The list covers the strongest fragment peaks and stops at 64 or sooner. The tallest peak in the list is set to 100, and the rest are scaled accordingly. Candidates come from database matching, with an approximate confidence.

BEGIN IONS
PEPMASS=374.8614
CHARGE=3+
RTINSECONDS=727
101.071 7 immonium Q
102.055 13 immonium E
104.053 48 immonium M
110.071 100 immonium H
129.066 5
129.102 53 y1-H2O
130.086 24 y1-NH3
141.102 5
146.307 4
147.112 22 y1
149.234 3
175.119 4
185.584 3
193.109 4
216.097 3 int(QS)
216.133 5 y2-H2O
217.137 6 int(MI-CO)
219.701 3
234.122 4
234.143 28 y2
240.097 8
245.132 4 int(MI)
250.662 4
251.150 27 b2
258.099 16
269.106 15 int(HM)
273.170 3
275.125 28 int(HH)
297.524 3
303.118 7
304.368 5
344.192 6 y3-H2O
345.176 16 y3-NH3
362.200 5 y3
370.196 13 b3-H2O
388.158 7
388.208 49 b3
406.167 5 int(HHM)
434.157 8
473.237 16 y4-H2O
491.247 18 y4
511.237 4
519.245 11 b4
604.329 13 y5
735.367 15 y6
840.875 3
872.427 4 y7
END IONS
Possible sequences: {"LHHMIEQSK": "confident, 99%"}
PTMs: none
Calculated monoisotopic mass: 1121.5652 Da
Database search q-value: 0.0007
Order not fixed by the main ion series: L1-H2

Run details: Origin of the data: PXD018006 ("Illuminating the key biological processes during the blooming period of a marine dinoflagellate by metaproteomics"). Sample organism: Prorocentrum donghaiense. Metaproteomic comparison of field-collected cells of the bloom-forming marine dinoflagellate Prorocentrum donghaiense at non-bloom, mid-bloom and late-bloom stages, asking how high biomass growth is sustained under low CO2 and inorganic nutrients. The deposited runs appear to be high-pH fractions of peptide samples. Recorded for this sample: material: cells (field phytoplankton); setting: coastal sea, dinoflagellate bloom area; extract: tryptic peptides, high-pH reversed-phase fraction. The digesting enzyme was trypsin. MS2 spectra: HCD, acquired on Q Exactive HF.